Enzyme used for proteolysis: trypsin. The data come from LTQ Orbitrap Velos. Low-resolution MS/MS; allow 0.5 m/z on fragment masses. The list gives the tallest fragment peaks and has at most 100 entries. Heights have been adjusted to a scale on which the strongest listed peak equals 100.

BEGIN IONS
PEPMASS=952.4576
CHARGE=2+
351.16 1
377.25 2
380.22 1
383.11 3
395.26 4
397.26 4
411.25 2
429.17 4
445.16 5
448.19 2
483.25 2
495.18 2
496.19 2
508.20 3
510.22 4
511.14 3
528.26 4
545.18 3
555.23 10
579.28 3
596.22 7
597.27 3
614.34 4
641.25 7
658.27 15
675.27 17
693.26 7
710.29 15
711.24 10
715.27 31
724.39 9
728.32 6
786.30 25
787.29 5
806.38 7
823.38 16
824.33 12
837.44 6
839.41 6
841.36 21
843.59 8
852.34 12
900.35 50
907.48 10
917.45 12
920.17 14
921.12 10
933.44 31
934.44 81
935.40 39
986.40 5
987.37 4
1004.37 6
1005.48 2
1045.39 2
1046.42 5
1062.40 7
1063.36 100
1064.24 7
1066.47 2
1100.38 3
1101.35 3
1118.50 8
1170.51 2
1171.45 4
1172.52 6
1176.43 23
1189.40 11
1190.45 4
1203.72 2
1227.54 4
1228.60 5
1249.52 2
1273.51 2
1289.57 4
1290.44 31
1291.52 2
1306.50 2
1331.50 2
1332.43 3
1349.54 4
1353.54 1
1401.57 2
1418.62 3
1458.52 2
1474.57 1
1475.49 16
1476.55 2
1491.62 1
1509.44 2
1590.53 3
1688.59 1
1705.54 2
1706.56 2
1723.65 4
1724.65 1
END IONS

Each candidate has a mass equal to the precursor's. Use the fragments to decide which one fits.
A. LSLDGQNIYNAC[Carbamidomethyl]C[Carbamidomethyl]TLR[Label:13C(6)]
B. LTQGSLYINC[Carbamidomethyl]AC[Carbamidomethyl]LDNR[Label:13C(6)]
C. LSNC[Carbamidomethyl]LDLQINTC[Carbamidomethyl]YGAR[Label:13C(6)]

Answer: A
Tally of matched b and y ions: 23 for A, 1 for B and 5 for C.

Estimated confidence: high, 99%
Assignments: 395.26: y3, 429.17: b4, 555.23: y4, 596.22: b6-H2O, 614.34: b6, 710.29: b7-H2O, 715.27: y5, 728.32: b7, 786.30: y6, 787.29: y6 iso1, 823.38: b8-H2O, 841.36: b8, 843.59: y14-H2O^2+, 852.34: y14^2+, 900.35: y7, 986.40: b9-H2O, 1004.37: b9, 1005.48: b9 iso1, 1045.39: y8-H2O, 1046.42: y8-NH3, 1063.36: y8, 1064.24: y8 iso1, 1100.38: b10-H2O, 1101.35: b10-NH3, 1118.50: b10, 1171.45: b11-H2O, 1172.52: b11-NH3, 1176.43: y9, 1189.40: b11, 1190.45: b11 iso1, 1273.51: y10-NH3, 1290.44: y10, 1291.52: y10 iso1, 1331.50: b12-H2O, 1332.43: b12-NH3, 1349.54: b12, 1401.57: y11-NH3, 1418.62: y11, 1458.52: y12-NH3, 1475.49: y12, 1476.55: y12 iso1, 1491.62: b13-H2O, 1509.44: b13, 1590.53: y13, 1723.65: b15, 1724.65: b15 iso1